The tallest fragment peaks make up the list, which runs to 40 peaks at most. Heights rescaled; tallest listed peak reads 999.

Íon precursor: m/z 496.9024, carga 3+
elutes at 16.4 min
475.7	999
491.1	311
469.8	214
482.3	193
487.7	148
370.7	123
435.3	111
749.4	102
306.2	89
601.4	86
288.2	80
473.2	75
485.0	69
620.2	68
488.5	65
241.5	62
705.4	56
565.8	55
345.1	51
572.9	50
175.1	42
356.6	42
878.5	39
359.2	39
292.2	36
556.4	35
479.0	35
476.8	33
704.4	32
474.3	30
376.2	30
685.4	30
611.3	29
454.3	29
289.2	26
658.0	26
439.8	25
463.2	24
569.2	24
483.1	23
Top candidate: (+229.16)-N(+0.98)HEEEM(+15.99)NALR - confident
Modified residues: a TMT 6/10/11-plex tag on the N-terminus, deamidation on N1 and oxidation on M6
Calculated mass: 1487.6877 Da
Precursor error: -1.6 ppm
Share of listed intensity explained: 46%
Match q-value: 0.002
Peaks accounted for:
- y1, 175.1
- y2, 288.2
- b3 2+, 306.2
- b1, 345.1
- y3, 359.2
- b4 2+, 370.7
- b5 2+, 435.3
- y7 2+, 439.8
- a2, 454.3
- y4, 473.2
- y4 M+1, 474.3
- b2, 482.3
- b2 M+1, 483.1
- parent-H2O 3+, 491.1
- b7 2+, 565.8
- y9 2+, 572.9
- b8 2+, 601.4
- b3, 611.3
- y5, 620.2
- b9 2+, 658.0
- y6, 749.4
- y7, 878.5

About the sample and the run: The sample was prepared from Homo sapiens. Cleavage enzyme: trypsin. For these measurements the instrument was Orbitrap Fusion Lumos and fragmentation was done by CID. Fragment masses are of low resolution, good to about 0.5 m/z.